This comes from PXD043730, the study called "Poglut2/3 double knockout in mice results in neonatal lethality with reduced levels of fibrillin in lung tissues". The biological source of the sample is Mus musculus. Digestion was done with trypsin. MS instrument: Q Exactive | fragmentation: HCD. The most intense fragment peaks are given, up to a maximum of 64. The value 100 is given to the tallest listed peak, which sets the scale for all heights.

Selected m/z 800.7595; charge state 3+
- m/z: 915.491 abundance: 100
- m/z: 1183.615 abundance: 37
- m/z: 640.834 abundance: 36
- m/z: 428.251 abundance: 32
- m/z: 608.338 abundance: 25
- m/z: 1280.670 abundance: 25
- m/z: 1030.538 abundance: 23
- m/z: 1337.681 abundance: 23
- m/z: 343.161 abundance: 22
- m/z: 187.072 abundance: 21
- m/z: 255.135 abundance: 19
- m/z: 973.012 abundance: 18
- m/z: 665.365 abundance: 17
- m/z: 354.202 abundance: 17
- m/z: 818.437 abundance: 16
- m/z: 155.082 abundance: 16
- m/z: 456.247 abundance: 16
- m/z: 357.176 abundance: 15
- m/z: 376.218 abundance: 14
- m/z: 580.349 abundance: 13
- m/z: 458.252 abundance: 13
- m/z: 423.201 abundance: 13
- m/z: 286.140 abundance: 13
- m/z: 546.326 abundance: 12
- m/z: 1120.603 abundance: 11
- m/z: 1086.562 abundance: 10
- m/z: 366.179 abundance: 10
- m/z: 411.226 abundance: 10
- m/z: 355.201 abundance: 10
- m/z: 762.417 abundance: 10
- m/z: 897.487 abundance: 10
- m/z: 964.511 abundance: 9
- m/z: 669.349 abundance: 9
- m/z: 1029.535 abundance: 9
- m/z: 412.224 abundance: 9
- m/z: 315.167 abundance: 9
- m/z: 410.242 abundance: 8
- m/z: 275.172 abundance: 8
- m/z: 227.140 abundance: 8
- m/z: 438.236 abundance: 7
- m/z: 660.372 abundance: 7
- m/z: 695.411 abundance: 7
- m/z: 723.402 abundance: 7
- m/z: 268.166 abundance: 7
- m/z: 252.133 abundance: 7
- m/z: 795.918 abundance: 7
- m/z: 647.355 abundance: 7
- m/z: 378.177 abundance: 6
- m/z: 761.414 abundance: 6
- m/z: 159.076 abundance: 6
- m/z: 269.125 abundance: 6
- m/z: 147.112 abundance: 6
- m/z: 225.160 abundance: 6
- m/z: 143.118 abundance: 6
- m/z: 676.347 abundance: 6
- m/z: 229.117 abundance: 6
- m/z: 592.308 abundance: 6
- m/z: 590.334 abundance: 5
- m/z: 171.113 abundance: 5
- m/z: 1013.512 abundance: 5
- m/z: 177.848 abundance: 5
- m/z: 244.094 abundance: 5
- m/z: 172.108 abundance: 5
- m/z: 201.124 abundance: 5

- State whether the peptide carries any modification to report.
  The answer is no.

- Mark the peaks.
  - 147.112: y1 +K
- 275.172: y3 +GA
- 376.218: y4 +T
- 546.326: y6 +GL
- 660.372: y7 +N
- 761.414: y8 +T
- 818.437: y9 +G
- 915.491: y10 +P
- 458.252: y10(2+)
- 1029.535: y11 +N
- 1086.562: y12 +G
- 1183.615: y13 +P
- 592.308: y13(2+)
- 1280.670: y14 +P
- 640.834: y14(2+)
- 1337.681: y15 +G
- 669.349: y15(2+)
- 795.918: y18(2+) +GPV
- 973.012: y22(2+)
- 187.072: b2 +GE
- 286.140: b3 +V
- 343.161: b4 +G
- 456.247: b5 +L
- 723.402: b8 +PGL
- 964.511: b11 +SGP
- 1120.603: b13 +VG
- 201.124: y2-NH3
- 897.487: y10-H2O
- 438.236: b5-H2O
- 159.076: a2
- 315.167: a4
- 428.251: a5
- 695.411: a8
- 143.118: internal-GL-CO
- 155.082: internal-PG
- 171.113: internal-GL
- 229.117: internal-EV
- 252.133: internal-GPP
- 268.166: internal-GLP
- 269.125: internal-PGN
- 355.201: internal-PGLS
- 366.179: internal-PPGN
- 423.201: internal-PGNPG

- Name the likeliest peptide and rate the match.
  GEVGLPGLSGPVGPPGNPGTNGLTGAK
Reliability: confident

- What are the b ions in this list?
  b2, b3, b4, b5, b8, b11 and b13.

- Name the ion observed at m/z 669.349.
  That's y15(2+) at m/z 669.349, in other words the last 15 residues (GPPGNPGTNGLTGAK), charge 2+.

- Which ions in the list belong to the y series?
  y1, y3, y4, y6, y7, y8, y9, y10, y11, y12, y13, y14, y15, y18 and y22.

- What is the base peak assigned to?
  m/z 915.491 is assigned as y10, that is, the last 10 residues (PGTNGLTGAK), charge 1+.